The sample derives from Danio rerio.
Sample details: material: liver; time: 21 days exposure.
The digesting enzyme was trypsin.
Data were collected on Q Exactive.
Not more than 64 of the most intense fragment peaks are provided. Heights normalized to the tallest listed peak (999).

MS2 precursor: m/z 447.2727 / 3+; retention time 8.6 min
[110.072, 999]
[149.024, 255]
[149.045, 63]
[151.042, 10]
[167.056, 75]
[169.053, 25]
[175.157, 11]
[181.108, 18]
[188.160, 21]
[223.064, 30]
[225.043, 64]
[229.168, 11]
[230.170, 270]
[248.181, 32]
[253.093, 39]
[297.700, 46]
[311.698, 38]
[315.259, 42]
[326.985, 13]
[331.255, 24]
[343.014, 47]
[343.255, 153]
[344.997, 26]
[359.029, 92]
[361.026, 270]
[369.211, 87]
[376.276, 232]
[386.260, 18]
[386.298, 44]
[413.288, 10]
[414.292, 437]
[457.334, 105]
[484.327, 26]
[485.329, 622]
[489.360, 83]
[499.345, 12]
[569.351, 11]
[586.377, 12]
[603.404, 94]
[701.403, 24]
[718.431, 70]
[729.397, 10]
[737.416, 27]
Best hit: (tmt)-LAAHDNLK(tmt) - high
Mods: a TMT 6/10/11-plex tag on the N-terminus and a TMT 6/10/11-plex tag on K8 | Formula: C54[13C]8H104N14[15N]2O16 | Theoretical neutral mass: 1338.8025 Da | Explained intensity: 73% | Cleavages seen: 7 of 7 | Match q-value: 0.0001 | Protein match: Fatty acid-binding protein, intestinal (fabp2, Q8AX65) | Protein positions: 31-38 | Protein's organism: Danio rerio | Stretches of unproven order: none
Peak labels:
110.072	imm. H
230.170	whole tag
253.093	HD internal
311.698	b4++
315.259	a1
343.255	b1
369.211	b5++
376.276	y1
386.298	a2
414.292	b2
457.334	a3
485.329	b3
489.360	y2
586.377	y3-NH3
603.404	y3
701.403	y4-NH3
718.431	y4
737.416	b5